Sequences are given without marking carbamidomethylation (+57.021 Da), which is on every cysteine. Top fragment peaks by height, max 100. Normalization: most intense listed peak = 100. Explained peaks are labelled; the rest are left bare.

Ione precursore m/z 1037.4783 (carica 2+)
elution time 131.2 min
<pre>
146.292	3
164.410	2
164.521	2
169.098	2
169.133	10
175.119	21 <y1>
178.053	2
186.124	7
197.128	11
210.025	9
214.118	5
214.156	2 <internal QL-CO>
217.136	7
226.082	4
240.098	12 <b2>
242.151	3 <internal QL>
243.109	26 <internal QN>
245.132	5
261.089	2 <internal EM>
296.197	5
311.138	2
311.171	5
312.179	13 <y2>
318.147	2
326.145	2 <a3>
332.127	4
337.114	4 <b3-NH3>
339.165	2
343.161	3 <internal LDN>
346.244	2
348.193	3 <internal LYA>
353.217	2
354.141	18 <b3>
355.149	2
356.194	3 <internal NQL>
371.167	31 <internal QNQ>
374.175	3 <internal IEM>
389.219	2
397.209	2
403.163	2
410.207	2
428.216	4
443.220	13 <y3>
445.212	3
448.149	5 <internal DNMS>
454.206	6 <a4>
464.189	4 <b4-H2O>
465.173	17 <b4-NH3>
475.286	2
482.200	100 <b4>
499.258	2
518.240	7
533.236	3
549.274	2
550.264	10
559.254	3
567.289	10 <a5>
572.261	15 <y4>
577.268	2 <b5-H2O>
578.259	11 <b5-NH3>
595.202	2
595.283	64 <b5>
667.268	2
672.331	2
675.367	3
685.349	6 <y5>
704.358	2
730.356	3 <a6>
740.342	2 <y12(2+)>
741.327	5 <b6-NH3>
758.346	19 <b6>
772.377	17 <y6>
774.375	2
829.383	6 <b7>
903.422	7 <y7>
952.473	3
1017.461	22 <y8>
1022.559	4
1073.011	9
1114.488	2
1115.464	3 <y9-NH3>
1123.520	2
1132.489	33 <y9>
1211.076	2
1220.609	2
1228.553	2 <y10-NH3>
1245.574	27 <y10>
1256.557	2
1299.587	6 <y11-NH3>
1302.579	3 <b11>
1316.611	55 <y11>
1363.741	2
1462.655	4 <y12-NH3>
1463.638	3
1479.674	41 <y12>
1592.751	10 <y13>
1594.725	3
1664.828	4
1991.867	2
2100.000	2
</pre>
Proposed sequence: [Gln->pyro-Glu]-QQNQLYALDNMSIEMHR
Match probability: 99%
Precursor mass error: +0.6 ppm
Matched intensity: 78%
Bond coverage: 15 of 16
Organism: Leishmania tarentolae
Observed mass: 2072.942 Da

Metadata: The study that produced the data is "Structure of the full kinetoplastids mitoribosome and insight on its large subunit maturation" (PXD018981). Species in the dataset: Leishmania tarentolae and Trypanosoma cruzi cruzi. Protease used: trypsin. For these measurements the instrument was Q Exactive and fragmentation was done by HCD.